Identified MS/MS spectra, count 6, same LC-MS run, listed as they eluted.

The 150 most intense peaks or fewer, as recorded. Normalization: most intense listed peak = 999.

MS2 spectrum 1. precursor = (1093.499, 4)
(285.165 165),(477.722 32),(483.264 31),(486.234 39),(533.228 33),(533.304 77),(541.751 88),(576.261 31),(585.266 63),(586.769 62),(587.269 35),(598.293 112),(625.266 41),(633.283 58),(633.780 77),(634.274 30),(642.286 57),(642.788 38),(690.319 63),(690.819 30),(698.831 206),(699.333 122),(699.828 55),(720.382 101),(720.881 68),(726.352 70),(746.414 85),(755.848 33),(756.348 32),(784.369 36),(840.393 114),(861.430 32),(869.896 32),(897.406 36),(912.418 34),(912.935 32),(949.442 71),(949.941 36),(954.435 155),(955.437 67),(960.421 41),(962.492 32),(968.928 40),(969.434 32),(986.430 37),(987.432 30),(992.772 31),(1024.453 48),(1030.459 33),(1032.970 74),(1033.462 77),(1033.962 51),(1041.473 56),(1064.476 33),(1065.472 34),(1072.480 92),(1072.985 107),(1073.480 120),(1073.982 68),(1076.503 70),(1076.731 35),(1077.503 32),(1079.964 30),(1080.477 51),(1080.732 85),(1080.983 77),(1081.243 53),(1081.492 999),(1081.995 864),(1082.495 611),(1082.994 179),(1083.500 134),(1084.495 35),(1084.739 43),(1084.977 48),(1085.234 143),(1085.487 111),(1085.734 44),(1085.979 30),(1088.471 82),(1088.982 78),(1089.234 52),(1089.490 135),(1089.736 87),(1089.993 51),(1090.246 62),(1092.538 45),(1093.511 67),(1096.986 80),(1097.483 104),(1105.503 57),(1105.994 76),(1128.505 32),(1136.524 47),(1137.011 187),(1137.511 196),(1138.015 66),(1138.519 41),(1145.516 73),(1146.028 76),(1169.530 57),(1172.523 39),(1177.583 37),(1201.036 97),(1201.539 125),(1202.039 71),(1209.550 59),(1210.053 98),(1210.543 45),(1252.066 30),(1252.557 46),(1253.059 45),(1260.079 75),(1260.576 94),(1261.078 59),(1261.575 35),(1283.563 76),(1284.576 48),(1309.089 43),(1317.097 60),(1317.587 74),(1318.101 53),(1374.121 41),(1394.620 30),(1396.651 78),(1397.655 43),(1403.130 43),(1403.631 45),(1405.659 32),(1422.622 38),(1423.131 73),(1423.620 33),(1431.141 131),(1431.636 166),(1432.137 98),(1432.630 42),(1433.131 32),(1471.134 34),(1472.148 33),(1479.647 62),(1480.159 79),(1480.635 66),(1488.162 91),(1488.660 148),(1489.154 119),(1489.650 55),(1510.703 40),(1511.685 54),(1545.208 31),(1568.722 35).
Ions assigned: y5 at 533.304 | y7 at 746.414 | y8 at 861.430 | y9 at 962.492 | y11 at 1177.583 | y13 at 1405.659 | y14 at 1568.722 | y19++ at 1032.970 | y20++ at 1081.492 | y21++ at 1145.516 | y22++ at 1209.550 | y23++ at 1260.079 | y24++ at 1317.097 | y25++ at 1374.121 | y27++ at 1431.141 | y28++ at 1488.162 | b2 at 285.165 | b4 at 483.264 | b5 at 598.293 | b6 at 726.352 | b7 at 840.393 | b8 at 954.435 | b8++ at 477.722 | b9++ at 541.751 | b10 at 1169.530 | b10++ at 585.266 | b11 at 1283.563 | b11++ at 642.286 | b12 at 1396.651 | b12++ at 698.831 | b13 at 1510.703 | b13++ at 755.848 | b14++ at 784.369 | b16++ at 869.896 | b19++ at 1041.473 | b20++ at 1105.503 | b29+++ at 1065.472 | y19-NH3++ at 1024.453 | y20-H2O++ at 1072.480 | y21-H2O++ at 1136.524 | y21-NH3++ at 1137.011 | y22-NH3++ at 1201.036 | y27-NH3++ at 1422.622 | y28-NH3++ at 1479.647 | b9-H2O at 1064.476 | b9-NH3++ at 533.228 | b10-H2O++ at 576.261 | b11-H2O++ at 633.283 | b11-NH3++ at 633.780 | b12-NH3++ at 690.319 | b18-NH3++ at 968.928 | b20-NH3++ at 1096.986 | precursor-NH3++++ at 1089.234 | b11++ iso1 at 642.788 | b12-NH3++ iso1 at 690.819 | b12++ iso1 at 699.333 | b12++ iso2 at 699.828 | b13++ iso1 at 756.348 | b8 iso1 at 955.437 | b18-NH3++ iso1 at 969.434 | y20-H2O++ iso1 at 1072.985 | y20-H2O++ iso2 at 1073.480 | y20-H2O++ iso3 at 1073.982 | y20++ iso1 at 1081.995 | y20++ iso2 at 1082.495 | y20++ iso3 at 1082.994 | precursor-NH3++++ iso1 at 1089.490 | precursor-NH3++++ iso2 at 1089.736 | precursor-NH3++++ iso3 at 1089.993 | b20-NH3++ iso1 at 1097.483 | y21-NH3++ iso1 at 1137.511 | y21-NH3++ iso2 at 1138.015 | y21-NH3++ iso3 at 1138.519 | y22-NH3++ iso1 at 1201.539 | y22-NH3++ iso2 at 1202.039 | y22++ iso1 at 1210.053 | y23++ iso1 at 1260.576 | y23++ iso2 at 1261.078 | y23++ iso3 at 1261.575 | b11 iso1 at 1284.576 | y24++ iso1 at 1317.587 | b12 iso1 at 1397.655 | y27-NH3++ iso1 at 1423.131 | y27++ iso1 at 1431.636 | y27++ iso2 at 1432.137 | y27++ iso3 at 1432.630 | y28-NH3++ iso1 at 1480.159 | y28++ iso1 at 1488.660 | y28++ iso2 at 1489.154 | y28++ iso3 at 1489.650
Potential peptides:
- RQPTDQNNQSNLNGGNNTQQPGTNSHYNNTNTDNVSGLTR: near certain
Intensity explained: 74%
Cleavages seen: 26 of 39
Neutral mass: 4369.967 Da
Residues the ladder does not order: R1-Q2, P3-T4, G22-H26, T30-N31, N34-V35, S36-R40

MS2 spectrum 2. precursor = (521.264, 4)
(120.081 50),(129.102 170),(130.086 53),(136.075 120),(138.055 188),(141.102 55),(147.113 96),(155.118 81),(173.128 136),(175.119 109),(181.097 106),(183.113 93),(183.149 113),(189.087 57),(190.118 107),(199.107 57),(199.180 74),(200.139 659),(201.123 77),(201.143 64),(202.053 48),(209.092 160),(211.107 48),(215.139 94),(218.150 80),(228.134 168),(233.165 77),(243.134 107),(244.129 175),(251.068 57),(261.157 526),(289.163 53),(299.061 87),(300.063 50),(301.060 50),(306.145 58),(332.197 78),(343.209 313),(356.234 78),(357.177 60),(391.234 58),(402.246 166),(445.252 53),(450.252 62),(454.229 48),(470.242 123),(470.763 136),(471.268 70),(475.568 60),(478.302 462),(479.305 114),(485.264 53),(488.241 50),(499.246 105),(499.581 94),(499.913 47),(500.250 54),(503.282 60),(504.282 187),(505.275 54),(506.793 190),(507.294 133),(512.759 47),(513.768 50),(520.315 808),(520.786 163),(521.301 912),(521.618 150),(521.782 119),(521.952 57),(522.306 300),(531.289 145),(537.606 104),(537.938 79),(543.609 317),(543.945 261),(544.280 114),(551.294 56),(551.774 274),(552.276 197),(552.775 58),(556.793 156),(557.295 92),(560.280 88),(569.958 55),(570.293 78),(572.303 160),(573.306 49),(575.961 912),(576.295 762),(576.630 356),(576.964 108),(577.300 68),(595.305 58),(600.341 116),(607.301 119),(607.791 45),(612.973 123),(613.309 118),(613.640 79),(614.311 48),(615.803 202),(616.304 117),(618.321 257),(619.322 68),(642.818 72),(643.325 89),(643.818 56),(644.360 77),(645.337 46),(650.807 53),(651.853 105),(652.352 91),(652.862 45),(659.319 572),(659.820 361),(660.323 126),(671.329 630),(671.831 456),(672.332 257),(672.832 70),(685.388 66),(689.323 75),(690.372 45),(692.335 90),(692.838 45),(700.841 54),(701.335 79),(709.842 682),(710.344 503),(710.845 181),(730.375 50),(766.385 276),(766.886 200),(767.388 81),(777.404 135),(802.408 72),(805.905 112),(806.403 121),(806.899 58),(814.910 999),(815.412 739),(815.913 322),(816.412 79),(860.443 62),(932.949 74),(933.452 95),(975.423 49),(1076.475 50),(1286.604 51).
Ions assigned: y1 at 175.119 | y3 at 343.209 | y8++ at 470.242 | y9++ at 551.774 | y10++ at 615.803 | y11++ at 659.319 | y12++ at 709.842 | y13++ at 766.385 | y14++ at 814.910 | y14+++ at 543.609 | y15+++ at 575.961 | b2 at 228.134 | b3 at 357.177 | b4 at 454.229 | y11-NH3++ at 650.807 | y12-H2O++ at 700.841 | y12-NH3++ at 701.335 | y14-H2O++ at 805.905 | y14-NH3++ at 806.403 | b2-NH3 at 211.107 | a2 at 200.139 | int TS at 189.087 | int LT at 215.139 | int IE at 243.134 | imm. Y at 136.075 | a2 iso1 at 201.143 | y14+++ iso1 at 543.945 | y14+++ iso2 at 544.280 | y9++ iso1 at 552.276 | y9++ iso2 at 552.775 | y15+++ iso1 at 576.295 | y15+++ iso2 at 576.630 | y15+++ iso3 at 576.964 | y10++ iso1 at 616.304 | y11++ iso1 at 659.820 | y11++ iso2 at 660.323 | y12++ iso1 at 710.344 | y12++ iso2 at 710.845 | y13++ iso1 at 766.886 | y13++ iso2 at 767.388 | y14-NH3++ iso1 at 806.899 | y14++ iso1 at 815.412 | y14++ iso2 at 815.913 | y14++ iso3 at 816.412
Potential peptides:
- NIEPPLTSQYSTRHDAPR: near certain
Intensity explained: 46%
Cleavages seen: 11 of 17
Neutral mass: 2081.027 Da
Residues the ladder does not order: N1-I2, S11-D15, A16-P17

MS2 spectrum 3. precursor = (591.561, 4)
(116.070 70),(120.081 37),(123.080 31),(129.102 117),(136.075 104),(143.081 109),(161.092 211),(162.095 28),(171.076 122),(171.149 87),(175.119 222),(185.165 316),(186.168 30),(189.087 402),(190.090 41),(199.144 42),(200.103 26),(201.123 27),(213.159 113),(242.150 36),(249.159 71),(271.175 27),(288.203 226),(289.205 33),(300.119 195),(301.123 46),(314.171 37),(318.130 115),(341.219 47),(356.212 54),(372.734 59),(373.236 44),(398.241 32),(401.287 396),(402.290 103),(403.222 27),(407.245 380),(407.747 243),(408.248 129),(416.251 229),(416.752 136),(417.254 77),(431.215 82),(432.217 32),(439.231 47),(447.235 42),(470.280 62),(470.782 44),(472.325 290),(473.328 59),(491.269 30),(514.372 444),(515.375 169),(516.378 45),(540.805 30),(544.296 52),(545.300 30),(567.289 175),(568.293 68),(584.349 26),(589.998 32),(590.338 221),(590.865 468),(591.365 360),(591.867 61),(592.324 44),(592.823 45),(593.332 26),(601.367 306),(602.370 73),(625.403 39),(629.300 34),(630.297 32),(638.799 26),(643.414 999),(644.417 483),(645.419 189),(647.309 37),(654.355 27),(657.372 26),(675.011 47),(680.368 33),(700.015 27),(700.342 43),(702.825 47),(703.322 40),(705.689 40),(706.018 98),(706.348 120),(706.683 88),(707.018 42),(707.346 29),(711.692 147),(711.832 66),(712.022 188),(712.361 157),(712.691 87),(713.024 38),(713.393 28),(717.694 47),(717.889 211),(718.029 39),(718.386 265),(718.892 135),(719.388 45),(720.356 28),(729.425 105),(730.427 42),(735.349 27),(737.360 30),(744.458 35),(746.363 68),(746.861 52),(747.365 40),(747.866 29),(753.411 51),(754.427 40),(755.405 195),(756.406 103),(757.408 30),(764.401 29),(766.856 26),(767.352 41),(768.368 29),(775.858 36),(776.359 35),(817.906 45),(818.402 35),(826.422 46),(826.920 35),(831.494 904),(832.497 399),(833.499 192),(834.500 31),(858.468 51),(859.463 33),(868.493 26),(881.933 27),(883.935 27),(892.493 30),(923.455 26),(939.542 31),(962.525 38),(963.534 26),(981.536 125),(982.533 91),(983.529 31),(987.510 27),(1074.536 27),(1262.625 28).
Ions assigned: y1 at 175.119 | y2 at 288.203 | y3 at 401.287 | y4 at 472.325 | y5 at 601.367 | y6 at 729.425 | y7 at 858.468 | y8 at 987.510 | y9 at 1074.536 | y11 at 1262.625 | y15++ at 883.935 | y18+++ at 675.011 | y19+++ at 717.694 | b2 at 213.159 | b3 at 341.219 | b15++ at 817.906 | b16++ at 881.933 | y2-NH3 at 271.175 | y6-H2O++ at 356.212 | a2 at 185.165 | int TSE-H2O at 300.119 | int EAL at 314.171 | int TSE at 318.130 | imm. F at 120.081 | a2 iso1 at 186.168 | y2 iso1 at 289.205 | int TSE-H2O iso1 at 301.123 | y3 iso1 at 402.290 | y4 iso1 at 473.328 | y5 iso1 at 602.370 | y19+++ iso1 at 718.029 | y6 iso1 at 730.427 | b15++ iso1 at 818.402 | y7 iso1 at 859.463
Potential peptides:
- VIQAGKFDNKSTSEEQEALLR: near certain
Intensity explained: 21%
Cleavages seen: 13 of 20
Neutral mass: 2362.215 Da
Residues the ladder does not order: V1-I2, A4-K6, F7-K10, S11-T12

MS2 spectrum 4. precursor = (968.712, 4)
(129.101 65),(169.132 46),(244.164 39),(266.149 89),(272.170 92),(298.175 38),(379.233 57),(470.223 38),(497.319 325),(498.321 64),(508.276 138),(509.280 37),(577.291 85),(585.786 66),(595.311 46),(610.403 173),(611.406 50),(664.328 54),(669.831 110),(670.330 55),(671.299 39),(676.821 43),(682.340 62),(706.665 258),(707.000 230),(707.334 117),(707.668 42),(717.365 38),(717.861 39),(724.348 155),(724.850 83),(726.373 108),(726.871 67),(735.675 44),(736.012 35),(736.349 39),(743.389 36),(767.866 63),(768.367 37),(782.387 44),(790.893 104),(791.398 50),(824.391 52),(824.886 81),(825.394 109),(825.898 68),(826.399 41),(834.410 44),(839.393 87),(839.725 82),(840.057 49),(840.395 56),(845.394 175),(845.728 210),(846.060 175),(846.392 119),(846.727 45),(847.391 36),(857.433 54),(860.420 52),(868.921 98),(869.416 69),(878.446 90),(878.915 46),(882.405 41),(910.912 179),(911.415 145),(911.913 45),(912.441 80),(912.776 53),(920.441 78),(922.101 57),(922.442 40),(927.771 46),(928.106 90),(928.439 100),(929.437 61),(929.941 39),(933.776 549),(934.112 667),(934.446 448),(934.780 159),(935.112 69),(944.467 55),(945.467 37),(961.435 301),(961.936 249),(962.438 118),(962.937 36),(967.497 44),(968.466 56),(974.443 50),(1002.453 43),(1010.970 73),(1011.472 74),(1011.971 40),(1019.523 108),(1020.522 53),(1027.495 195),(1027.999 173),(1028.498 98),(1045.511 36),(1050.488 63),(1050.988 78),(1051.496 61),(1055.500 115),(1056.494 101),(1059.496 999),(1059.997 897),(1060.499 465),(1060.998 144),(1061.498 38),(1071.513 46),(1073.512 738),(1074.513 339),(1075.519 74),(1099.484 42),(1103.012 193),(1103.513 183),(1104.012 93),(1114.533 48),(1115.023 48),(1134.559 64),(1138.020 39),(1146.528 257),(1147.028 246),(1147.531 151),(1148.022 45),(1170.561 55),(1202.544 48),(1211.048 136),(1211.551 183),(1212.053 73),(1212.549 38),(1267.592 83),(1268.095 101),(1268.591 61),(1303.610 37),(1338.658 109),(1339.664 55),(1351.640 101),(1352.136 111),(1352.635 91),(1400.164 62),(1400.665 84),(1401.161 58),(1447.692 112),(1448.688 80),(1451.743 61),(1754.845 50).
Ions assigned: y2 at 272.170 | y4 at 497.319 | y5 at 610.403 | y9 at 1134.559 | y12 at 1447.692 | y12++ at 724.348 | y13++ at 767.866 | y14++ at 824.886 | y15++ at 882.405 | y16++ at 910.912 | y17++ at 961.435 | y18++ at 1010.970 | y19++ at 1059.496 | y19+++ at 706.665 | y20++ at 1103.012 | y20+++ at 735.675 | y21++ at 1146.528 | y22++ at 1211.048 | y23+++ at 845.394 | y25++ at 1351.640 | y26++ at 1400.164 | y26+++ at 933.776 | y34++++ at 911.913 | b7 at 743.389 | b8 at 857.433 | b9 at 944.467 | b10 at 1073.512 | b11 at 1170.561 | b11++ at 585.786 | b13 at 1338.658 | b13++ at 669.831 | b14 at 1451.743 | b14++ at 726.373 | b15++ at 790.893 | b16++ at 834.410 | b17 at 1754.845 | y16-CH4SO++ at 878.915 | y17-CH4SO++ at 929.437 | y18-NH3++ at 1002.453 | y19-CH4SO++ at 1027.495 | y19-H2O++ at 1050.488 | y21-CH4SO++ at 1114.533 | y22-NH3++ at 1202.544 | b10-H2O at 1055.500 | b14-H2O++ at 717.365 | b14-NH3++ at 717.861 | b15-NH3++ at 782.387 | b17-H2O++ at 868.921 | a10 at 1045.511 | int PPA at 266.149 | int PVT at 298.175 | int PPAL at 379.233 | int PVTGD at 470.223 | int PPALE at 508.276 | int PPALES at 595.311 | y4 iso1 at 498.321 | int PPALE iso1 at 509.280 | y5 iso1 at 611.406 | b13++ iso1 at 670.330 | y19+++ iso1 at 707.000 | y19+++ iso2 at 707.334 | y19+++ iso3 at 707.668 | y12++ iso1 at 724.850 | b14++ iso1 at 726.871 | y20+++ iso1 at 736.012 | y20+++ iso2 at 736.349 | y13++ iso1 at 768.367 | b15++ iso1 at 791.398 | y14++ iso1 at 825.394 | y14++ iso2 at 825.898 | y14++ iso3 at 826.399 | y23+++ iso1 at 845.728 | y23+++ iso2 at 846.060 | y23+++ iso3 at 846.392 | b17-H2O++ iso1 at 869.416 | y16++ iso1 at 911.415 | y17-CH4SO++ iso1 at 929.941 | y26+++ iso1 at 934.112 | y26+++ iso2 at 934.446 | y26+++ iso3 at 934.780 | b9 iso1 at 945.467 | y17++ iso1 at 961.936 | y17++ iso2 at 962.438 | y17++ iso3 at 962.937 | y18++ iso1 at 1011.472 | y18++ iso2 at 1011.971 | y19-CH4SO++ iso1 at 1027.999 | y19-CH4SO++ iso2 at 1028.498 | y19-H2O++ iso1 at 1050.988 | y19-H2O++ iso2 at 1051.496 | b10-H2O iso1 at 1056.494 | y19++ iso1 at 1059.997 | y19++ iso2 at 1060.499 | y19++ iso3 at 1060.998 | b10 iso1 at 1074.513 | b10 iso2 at 1075.519 | y20++ iso1 at 1103.513 | y20++ iso2 at 1104.012 | y21++ iso1 at 1147.028 | y21++ iso2 at 1147.531 | y22++ iso1 at 1211.551 | y22++ iso2 at 1212.053 | y22++ iso3 at 1212.549 | b13 iso1 at 1339.664 | y25++ iso1 at 1352.136 | y25++ iso2 at 1352.635 | y26++ iso1 at 1400.665 | y26++ iso2 at 1401.161 | y12 iso1 at 1448.688
Potential peptides:
- VKLEGSENSEPPALESSPVTGDNSPSEDFM[+15.9949]DIPKPR: near certain
Intensity explained: 86%
Cleavages seen: 22 of 35
Neutral mass: 3870.819 Da
Residues the ladder does not order: V1-K2, L3-E7, P12-A13, P25-E27, D28-D31, P33-K34, P35-R36

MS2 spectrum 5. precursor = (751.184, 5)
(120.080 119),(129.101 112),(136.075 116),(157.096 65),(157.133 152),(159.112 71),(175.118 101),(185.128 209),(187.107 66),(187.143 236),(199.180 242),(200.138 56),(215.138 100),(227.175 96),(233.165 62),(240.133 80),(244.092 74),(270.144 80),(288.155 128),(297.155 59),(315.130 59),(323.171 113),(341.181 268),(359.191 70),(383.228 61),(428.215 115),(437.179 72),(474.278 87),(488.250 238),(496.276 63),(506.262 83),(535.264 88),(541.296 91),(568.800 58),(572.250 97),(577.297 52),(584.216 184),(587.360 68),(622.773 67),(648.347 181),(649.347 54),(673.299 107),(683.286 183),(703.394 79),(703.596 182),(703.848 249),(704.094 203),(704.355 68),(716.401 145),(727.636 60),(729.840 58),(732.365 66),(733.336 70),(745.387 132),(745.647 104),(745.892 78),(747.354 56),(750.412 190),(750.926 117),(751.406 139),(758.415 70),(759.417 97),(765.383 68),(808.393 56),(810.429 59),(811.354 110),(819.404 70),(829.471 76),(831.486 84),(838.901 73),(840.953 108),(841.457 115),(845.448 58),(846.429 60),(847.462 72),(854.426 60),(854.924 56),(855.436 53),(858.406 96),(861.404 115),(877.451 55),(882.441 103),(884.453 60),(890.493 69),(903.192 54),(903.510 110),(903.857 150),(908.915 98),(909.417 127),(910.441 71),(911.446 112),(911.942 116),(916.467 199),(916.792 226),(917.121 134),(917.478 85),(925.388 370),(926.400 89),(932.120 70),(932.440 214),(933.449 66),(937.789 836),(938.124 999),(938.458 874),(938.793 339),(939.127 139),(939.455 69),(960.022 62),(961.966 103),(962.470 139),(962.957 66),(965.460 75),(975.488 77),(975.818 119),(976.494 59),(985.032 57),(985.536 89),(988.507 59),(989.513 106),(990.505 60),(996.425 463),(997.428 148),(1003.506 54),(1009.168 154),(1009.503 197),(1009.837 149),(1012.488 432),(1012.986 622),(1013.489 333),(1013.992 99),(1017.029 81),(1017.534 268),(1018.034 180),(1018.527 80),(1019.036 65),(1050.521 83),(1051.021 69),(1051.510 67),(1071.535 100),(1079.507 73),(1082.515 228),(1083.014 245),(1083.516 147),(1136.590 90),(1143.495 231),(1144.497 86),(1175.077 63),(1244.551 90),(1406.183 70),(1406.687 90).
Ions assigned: y1 at 175.118 | y4 at 474.278 | y5 at 587.360 | y6 at 716.401 | y8 at 989.513 | y9 at 1136.590 | y9++ at 568.800 | y15++ at 908.915 | y16++ at 965.460 | y18++ at 1082.515 | y25++ at 1406.183 | y25+++ at 937.789 | y26+++ at 975.488 | y27+++ at 1009.168 | b2 at 185.128 | b4 at 428.215 | b5 at 541.296 | b8-H2O at 810.429 | b19-NH3++ at 960.022 | a2 at 157.133 | int PAA at 240.133 | int SVT-H2O at 270.144 | int SVT at 288.155 | int AEN at 315.130 | int TLPA at 383.228 | int PAASHA at 535.264 | imm. F at 120.080 | y15++ iso1 at 909.417 | y25+++ iso1 at 938.124 | y25+++ iso2 at 938.458 | y25+++ iso3 at 938.793 | y26+++ iso1 at 975.818 | y27+++ iso1 at 1009.503 | y27+++ iso2 at 1009.837 | y18++ iso1 at 1083.014 | y18++ iso2 at 1083.516 | y25++ iso1 at 1406.687
Potential peptides:
- LAENLSVTLPAASHAIPHLTTSEM[+15.9949]DFC[+57.0215]IELGNKR: very likely
Intensity explained: 34%
Cleavages seen: 15 of 33
Neutral mass: 3750.884 Da
Residues the ladder does not order: L1-A2, E3-N4, S6-V7, P10-I16, P17-H18, T20-D25, C27-I28, G31-K33

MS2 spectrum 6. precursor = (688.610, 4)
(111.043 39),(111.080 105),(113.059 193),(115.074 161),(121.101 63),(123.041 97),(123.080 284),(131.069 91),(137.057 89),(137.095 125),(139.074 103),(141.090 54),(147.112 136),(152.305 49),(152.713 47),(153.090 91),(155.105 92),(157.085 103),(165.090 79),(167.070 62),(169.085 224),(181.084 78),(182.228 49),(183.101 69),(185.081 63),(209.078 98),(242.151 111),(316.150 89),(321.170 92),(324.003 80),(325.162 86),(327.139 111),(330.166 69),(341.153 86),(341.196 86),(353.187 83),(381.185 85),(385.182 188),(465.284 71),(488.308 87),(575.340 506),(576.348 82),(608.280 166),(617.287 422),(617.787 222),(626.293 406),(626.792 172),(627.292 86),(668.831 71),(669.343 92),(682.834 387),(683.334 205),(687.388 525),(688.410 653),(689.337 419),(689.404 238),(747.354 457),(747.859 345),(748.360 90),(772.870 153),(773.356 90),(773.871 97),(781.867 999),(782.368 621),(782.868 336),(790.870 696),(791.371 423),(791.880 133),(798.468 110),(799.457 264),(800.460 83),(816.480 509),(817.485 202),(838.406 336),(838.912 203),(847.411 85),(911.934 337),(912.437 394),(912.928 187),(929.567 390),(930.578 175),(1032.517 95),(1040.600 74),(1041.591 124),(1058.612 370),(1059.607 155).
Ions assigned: y1 at 147.112 | y4 at 488.308 | y5 at 575.340 | y7 at 816.480 | y8 at 929.567 | y8++ at 465.284 | y9 at 1058.612 | b12++ at 626.293 | b13++ at 682.834 | b14++ at 747.354 | b15++ at 790.870 | b16++ at 847.411 | b17++ at 911.934 | b19++ at 1032.517 | y7-H2O at 798.468 | y7-NH3 at 799.457 | y9-H2O at 1040.600 | y9-NH3 at 1041.591 | b12-H2O++ at 617.287 | b15-H2O++ at 781.867 | b16-H2O++ at 838.406 | int LQ at 242.151 | int ISD at 316.150 | int IES at 330.166 | y5 iso1 at 576.348 | b12-H2O++ iso1 at 617.787 | b12++ iso1 at 626.792 | b12++ iso2 at 627.292 | b13++ iso1 at 683.334 | b14++ iso1 at 747.859 | b14++ iso2 at 748.360 | b15-H2O++ iso1 at 782.368 | b15-H2O++ iso2 at 782.868 | b15++ iso1 at 791.371 | y7-NH3 iso1 at 800.460 | y7 iso1 at 817.485 | b16-H2O++ iso1 at 838.912 | b17++ iso1 at 912.437 | y8 iso1 at 930.578 | y9 iso1 at 1059.607
Potential peptides:
- EM[+15.9949]AHLGTHVTSAIESIELQISDLLK: very likely
Intensity explained: 64%
Cleavages seen: 11 of 24
Neutral mass: 2750.411 Da
Residues the ladder does not order: E1-A12, D22-L24

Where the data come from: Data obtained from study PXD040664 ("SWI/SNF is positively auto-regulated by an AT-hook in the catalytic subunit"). Organism of origin: Saccharomyces cerevisiae. The study examines how the AT-hook in the catalytic subunit Snf2 regulates yeast SWI/SNF chromatin remodeling activity. Here, purified yeast SWI/SNF bound to nucleosomes was chemically crosslinked and analysed by crosslinking mass spectrometry to map contacts of the AT-hook with the SnAC and ATPase domains and with histones. Digestion was done with trypsin. MS2 spectra: HCD, acquired on LTQ Orbitrap Elite.